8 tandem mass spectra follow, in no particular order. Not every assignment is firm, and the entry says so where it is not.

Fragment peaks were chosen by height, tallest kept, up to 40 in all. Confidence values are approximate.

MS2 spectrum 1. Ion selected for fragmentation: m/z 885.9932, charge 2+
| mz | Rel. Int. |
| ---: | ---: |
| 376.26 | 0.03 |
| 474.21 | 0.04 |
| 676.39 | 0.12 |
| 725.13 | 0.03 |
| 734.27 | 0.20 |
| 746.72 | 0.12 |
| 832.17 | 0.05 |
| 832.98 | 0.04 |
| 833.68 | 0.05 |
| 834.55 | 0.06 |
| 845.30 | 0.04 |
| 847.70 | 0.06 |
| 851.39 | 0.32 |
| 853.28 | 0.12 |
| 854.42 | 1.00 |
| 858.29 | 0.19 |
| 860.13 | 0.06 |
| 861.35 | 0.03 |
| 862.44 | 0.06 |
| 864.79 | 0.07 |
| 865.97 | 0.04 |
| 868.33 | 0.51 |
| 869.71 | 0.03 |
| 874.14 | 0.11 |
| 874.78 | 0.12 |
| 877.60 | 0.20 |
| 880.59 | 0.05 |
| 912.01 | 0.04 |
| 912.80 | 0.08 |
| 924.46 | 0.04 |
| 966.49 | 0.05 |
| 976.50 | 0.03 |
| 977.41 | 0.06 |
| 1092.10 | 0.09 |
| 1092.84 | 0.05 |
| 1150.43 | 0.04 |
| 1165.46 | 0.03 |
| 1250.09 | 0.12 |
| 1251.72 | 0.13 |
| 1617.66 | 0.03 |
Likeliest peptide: (tmt)-AYAAQLEQYQK(tmt)
P(correct): 60%
Not ruled out: other (prob. 40%)
Interpreted peaks:
ion	m/z
y1	376.26
y5	924.46
y7	1165.46
b5	734.27
b6	847.70
b7	976.50

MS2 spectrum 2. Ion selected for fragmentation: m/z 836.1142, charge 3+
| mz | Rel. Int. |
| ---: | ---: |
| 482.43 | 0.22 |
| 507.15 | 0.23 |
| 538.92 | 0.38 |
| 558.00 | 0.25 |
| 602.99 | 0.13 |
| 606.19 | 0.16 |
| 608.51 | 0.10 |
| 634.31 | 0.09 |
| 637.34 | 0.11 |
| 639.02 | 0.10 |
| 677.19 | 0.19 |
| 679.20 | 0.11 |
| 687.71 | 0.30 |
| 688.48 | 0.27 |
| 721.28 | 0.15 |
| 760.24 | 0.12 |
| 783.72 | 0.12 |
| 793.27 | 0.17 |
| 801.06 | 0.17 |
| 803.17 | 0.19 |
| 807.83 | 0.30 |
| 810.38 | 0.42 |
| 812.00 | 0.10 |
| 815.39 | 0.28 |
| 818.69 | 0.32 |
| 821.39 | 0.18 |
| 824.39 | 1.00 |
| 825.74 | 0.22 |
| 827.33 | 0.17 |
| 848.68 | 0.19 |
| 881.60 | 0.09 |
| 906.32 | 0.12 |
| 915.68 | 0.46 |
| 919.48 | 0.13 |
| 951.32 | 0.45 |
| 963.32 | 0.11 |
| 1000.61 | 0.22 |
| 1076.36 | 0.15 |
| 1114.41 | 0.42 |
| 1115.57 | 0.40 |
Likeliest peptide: (tmt)-YQVSAQGIQSTPLNLAVNW(diox)R
P(correct): 40%
Not ruled out: other (prob. 60%)
Interpreted peaks:
ion	m/z
y3	507.15
y4	606.19
y5	677.19
y9	1114.41
y9(2+)	558.00
y10(2+)	608.51
y14(2+)	801.06
b6	906.32
b7	963.32
b8	1076.36
b8(2+)	538.92
b15(2+)	915.68
b16(2+)	951.32
b17(2+)	1000.61
b5-18	760.24
b10-18(2+)	637.34
b11-18(2+)	687.71

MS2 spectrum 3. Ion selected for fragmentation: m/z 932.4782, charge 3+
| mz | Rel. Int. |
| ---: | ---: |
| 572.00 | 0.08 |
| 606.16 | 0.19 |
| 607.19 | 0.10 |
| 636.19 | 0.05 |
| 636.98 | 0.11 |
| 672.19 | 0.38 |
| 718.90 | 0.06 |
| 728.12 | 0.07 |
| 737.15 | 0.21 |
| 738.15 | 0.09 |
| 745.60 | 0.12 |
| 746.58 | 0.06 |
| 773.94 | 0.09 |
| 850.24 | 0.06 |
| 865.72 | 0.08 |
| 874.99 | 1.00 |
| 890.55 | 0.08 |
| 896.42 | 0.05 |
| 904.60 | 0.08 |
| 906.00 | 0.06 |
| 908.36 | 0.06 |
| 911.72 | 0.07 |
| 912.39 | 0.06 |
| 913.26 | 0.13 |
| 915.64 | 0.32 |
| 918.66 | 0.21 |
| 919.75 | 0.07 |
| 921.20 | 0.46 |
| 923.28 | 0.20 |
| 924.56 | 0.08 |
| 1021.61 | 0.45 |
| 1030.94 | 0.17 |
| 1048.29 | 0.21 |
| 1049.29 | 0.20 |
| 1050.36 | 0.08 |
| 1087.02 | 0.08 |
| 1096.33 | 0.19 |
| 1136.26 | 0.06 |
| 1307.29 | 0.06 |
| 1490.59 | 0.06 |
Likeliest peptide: (tmt)-WQALSTLLEAFGNSPTIMN(deam)GSATR
P(correct): 50%
Not ruled out: other (prob. 50%)
Interpreted peaks:
ion	m/z
y6	606.16
y7	737.15
y8	850.24
y10	1048.29
b4	728.12
b12(2+)	773.94
b15(2+)	923.28
b14-18(2+) or b14-17(2+)	865.72
y6+i	607.19
y7+i	738.15

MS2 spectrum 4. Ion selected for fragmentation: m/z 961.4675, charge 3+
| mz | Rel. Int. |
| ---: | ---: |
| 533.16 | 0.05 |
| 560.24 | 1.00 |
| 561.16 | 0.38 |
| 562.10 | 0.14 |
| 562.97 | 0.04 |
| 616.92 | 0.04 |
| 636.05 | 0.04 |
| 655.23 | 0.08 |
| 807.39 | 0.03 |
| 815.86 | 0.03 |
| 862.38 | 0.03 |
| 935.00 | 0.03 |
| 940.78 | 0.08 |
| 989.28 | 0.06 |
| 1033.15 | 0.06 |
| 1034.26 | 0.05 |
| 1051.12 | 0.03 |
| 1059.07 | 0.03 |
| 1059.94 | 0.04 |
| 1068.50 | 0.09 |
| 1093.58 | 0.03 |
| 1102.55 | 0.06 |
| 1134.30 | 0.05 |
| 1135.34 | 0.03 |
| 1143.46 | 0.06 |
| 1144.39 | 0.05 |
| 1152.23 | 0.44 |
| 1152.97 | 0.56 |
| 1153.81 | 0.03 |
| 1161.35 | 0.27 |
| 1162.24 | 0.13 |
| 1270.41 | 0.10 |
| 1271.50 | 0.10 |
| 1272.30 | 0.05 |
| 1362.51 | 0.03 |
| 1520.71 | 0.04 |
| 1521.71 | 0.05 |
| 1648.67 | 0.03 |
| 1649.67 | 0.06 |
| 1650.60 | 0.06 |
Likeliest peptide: (tmt)-TTTPNMNPAISYQPQSSSSVPC(cam)QR as its M+2 isotope
P(correct): 90%
PTMs: a TMT 6/10/11-plex tag on the N-terminus and carbamidomethylation on C22
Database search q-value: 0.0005
Protein match: Transcriptional repressor p66-beta (Gatad2b, Q8VHR5)
Interpreted peaks:
ion	m/z
y4	560.24
y11(2+)	616.92
y15(2+)	862.38
b3	533.16
b10	1270.41
b12	1520.71
b13	1648.67
b20(2+)	1161.35
b13-18(2+)	815.86
b18-18(2+)	1059.07
b19-18(2+)	1102.55
b20-18(2+)	1152.23
b8-18 or b18(2+)	1068.50
y4+i	561.16
b10+i	1271.50

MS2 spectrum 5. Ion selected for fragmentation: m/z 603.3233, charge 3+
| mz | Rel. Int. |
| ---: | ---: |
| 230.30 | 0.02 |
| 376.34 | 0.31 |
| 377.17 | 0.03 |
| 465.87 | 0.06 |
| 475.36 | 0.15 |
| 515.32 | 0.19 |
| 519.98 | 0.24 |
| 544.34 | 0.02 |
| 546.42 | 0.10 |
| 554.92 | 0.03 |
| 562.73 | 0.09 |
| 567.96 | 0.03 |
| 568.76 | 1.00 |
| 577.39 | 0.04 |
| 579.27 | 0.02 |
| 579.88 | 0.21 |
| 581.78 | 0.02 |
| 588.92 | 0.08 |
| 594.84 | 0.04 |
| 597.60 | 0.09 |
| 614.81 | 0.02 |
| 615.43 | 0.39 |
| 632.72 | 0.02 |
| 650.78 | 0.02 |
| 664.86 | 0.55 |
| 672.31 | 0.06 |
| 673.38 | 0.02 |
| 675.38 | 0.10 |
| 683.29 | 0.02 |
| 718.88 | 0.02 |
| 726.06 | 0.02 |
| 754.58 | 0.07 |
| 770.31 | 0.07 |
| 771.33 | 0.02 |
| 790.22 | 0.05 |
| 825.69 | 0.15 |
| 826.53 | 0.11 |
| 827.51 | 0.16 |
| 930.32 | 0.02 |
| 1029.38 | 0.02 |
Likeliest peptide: (tmt)-AAATPESQEPQAK(tmt), carrying a sodium ion in place of a proton (+21.982 Da) at an undetermined site
P(correct): 40%
Not ruled out: other (prob. 60%)
Interpreted peaks:
ion	m/z
y1	376.34
y4	672.31
y7(2+)	519.98
y11(2+)	718.88
y12(2+)	754.58
b4	544.34
b6	770.31
b9(2+)	568.76
p-18(3+)	597.60
y1+i	377.17
y4+i	673.38
b6+i	771.33

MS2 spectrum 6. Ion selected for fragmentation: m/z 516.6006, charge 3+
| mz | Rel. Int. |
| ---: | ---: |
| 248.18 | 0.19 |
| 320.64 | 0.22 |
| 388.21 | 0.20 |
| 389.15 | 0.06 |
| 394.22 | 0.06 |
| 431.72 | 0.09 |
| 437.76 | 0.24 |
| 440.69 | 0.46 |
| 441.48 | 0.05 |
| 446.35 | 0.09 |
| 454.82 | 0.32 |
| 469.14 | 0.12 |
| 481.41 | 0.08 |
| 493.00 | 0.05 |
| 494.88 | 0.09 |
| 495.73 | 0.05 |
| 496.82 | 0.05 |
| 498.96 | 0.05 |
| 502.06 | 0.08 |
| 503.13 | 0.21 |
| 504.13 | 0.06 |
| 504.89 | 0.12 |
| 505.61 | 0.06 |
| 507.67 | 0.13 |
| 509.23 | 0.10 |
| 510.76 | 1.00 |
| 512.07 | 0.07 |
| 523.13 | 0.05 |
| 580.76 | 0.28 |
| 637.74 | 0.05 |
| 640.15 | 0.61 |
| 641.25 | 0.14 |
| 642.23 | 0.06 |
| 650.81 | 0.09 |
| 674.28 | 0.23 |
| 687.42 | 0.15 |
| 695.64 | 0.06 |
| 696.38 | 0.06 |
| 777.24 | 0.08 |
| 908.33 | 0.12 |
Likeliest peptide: (tmt)-AATSNPHHDNVR
P(correct): 99%
PTMs: a TMT 6/10/11-plex tag on the N-terminus
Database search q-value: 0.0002
Protein match: Mitochondrial fission factor (Mff, Q6PCP5)
Interpreted peaks:
ion	m/z
y3	388.21
y4	503.13
y5	640.15
y5(2+)	320.64
y6	777.24
y7(2+)	437.76
y8(2+)	494.88
b5	674.28
b7	908.33
b7(2+)	454.82
b8(2+)	523.13
b9(2+)	580.76
b10(2+)	637.74
b11(2+)	687.42
p-18(3+)	510.76
y4+i	504.13
y5+i	641.25

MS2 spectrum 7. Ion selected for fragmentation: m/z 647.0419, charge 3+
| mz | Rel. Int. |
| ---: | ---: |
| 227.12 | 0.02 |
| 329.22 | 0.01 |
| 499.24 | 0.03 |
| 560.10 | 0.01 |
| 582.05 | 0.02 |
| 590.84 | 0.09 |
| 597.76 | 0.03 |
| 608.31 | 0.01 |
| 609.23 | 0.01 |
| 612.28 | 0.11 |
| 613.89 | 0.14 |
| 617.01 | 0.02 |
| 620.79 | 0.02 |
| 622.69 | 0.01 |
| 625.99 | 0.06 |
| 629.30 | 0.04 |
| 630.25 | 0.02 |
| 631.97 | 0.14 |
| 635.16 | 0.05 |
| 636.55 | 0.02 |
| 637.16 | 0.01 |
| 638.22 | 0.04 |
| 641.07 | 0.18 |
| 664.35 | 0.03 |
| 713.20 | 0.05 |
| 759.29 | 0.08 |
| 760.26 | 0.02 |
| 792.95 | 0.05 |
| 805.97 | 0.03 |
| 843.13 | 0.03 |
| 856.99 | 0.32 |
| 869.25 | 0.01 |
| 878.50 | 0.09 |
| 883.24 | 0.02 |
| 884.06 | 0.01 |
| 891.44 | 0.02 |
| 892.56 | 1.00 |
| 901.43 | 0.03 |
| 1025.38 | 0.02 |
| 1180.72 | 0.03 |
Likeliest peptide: (tmt)-VAVLFPTLRPGGFQAH
P(correct): 99%
PTMs: a TMT 6/10/11-plex tag on the N-terminus
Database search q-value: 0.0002
Protein match: Sequestosome-1 (Sqstm1, Q64337)
Interpreted peaks:
ion	m/z
y7	713.20
y8	869.25
y11	1180.72
y11(2+)	590.84
y12(2+)	664.35
y15(2+)	805.97
b3	499.24
b4	612.28
b5	759.29
b9(2+)	613.89
b13(2+)	792.95
b14(2+)	856.99
b15(2+)	892.56
p-18(3+)	641.07
b5+i	760.26

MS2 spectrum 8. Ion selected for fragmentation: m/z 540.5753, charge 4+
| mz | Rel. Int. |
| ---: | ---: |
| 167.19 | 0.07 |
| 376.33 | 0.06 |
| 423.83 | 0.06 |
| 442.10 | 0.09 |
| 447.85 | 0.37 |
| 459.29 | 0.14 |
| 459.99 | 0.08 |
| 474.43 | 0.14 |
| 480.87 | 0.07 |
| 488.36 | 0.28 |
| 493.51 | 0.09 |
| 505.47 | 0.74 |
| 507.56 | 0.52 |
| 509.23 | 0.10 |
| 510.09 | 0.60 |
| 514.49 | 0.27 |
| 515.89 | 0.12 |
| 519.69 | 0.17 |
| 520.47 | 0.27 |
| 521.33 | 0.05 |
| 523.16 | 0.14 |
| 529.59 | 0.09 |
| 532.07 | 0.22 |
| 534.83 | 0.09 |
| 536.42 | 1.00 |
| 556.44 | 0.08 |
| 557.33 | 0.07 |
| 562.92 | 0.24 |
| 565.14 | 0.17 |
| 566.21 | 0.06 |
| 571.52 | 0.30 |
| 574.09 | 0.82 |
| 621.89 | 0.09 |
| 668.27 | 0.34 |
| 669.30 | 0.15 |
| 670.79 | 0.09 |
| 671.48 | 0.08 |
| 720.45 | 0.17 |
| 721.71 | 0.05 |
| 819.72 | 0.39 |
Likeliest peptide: (tmt)-EDVFVH(cam)QTAIK(tmt)K(tmt)
P(correct): 90%
PTMs: a TMT 6/10/11-plex tag on the N-terminus, carbamidomethylation on H6, a TMT 6/10/11-plex tag on K11 and a TMT 6/10/11-plex tag on K12
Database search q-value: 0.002
Interpreted peaks:
ion	m/z
y1	376.33
y3(2+)	423.83
y5(2+)	510.09
y6(2+)	574.09
y7(3+)	447.85
y8(3+)	480.87
b2	474.43
b4	720.45
b5	819.72
b6(2+)	507.56
b7(2+)	571.52
b8(2+)	621.89
y6-18(2+)	565.14
p-18(4+)	536.42

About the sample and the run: Material from Mus musculus was analysed. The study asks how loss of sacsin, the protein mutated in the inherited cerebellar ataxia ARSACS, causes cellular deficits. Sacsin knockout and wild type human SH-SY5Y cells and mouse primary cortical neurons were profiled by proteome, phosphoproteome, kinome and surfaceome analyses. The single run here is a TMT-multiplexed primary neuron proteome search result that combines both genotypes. Cleaved with trypsin. Frag. method: CID. Fragment masses are of low resolution, good to about 0.5 m/z.